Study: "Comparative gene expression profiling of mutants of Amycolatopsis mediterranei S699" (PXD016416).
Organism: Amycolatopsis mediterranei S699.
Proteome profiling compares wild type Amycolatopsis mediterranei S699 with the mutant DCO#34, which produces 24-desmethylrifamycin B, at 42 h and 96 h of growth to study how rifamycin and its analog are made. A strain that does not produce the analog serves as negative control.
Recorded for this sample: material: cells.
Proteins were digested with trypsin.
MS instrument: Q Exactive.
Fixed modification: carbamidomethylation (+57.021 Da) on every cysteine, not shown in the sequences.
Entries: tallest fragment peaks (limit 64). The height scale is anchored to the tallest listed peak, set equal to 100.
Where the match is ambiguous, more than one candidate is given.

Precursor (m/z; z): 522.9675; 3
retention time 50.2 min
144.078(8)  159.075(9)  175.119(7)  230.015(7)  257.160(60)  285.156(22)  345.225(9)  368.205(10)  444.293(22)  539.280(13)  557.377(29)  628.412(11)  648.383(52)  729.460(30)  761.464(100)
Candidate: GEPVSPSAITALVAVR
Chance of being right: 90%
Modifications: none; Formula: C69H119N19O22; Calculated monoisotopic mass: 1565.8777 Da; Precursor error: +1.9 ppm; Matched intensity: 49%; Bond coverage: 6 of 15; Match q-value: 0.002; Protein's organism: Amycolatopsis mediterranei; Neutral mass: 1565.881 Da; Stretches of unproven order: G1-I9, A14-V15
Fragment assignments:
a(2) 159.08
y(1) 175.12
y(2)-NH3 257.16
y(3) 345.23
y(4) 444.29
internal PVSPSA 539.28
y(5) 557.38
y(6) 628.41
y(7) 729.46